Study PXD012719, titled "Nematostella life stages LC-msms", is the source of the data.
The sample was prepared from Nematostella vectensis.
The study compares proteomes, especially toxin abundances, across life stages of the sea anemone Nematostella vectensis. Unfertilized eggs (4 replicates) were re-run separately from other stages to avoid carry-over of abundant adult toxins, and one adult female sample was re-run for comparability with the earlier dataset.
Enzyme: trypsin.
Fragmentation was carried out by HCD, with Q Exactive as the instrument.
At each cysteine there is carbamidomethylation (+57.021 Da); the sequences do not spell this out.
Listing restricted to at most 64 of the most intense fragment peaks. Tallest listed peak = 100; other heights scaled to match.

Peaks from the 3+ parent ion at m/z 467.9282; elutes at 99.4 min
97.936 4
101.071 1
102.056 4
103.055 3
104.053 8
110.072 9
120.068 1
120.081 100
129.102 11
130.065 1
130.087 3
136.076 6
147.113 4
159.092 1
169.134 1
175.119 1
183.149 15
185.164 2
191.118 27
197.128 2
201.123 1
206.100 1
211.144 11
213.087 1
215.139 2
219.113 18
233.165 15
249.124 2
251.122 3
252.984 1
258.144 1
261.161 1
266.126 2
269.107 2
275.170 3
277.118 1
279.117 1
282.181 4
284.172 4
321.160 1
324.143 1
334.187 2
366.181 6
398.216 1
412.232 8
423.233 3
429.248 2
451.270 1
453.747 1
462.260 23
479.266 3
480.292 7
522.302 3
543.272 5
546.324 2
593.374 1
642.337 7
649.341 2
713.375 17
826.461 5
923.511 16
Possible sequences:
- FAFIPLAVMHQK: firm, 99%
Modified residues: none | Bond coverage: 10 of 11 | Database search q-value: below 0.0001 | Protein match: Huntingtin (NEMVEDRAFT_v1g196942, A7RGU1) | Organism: Nematostella vectensis | Neutral mass: 1400.763 Da
Peak labels: 147.11: y1+, 275.17: y2+, 412.23: y3+, 543.27: y4+, 642.34: y5+, 713.38: y6+, 826.46: y7+, 923.51: y8+, 462.26: y8++, 219.11: b2+, 366.18: b3+, 479.27: b4+, 129.10: y1-H2O+, 130.09: y1-NH3+, 258.14: y2-NH3+, 453.75: y8-NH3++, 191.12: a2+, 451.27: a4+, 183.15: int IP-CO, 211.14: int IP, 233.17: int FI-CO, 261.16: int FI, 266.13: int HQ, 269.11: int MH, 282.18: int PLA, 429.25: int AFIP, 101.07: imm Q, 104.05: imm M, 110.07: imm H, 120.08: imm F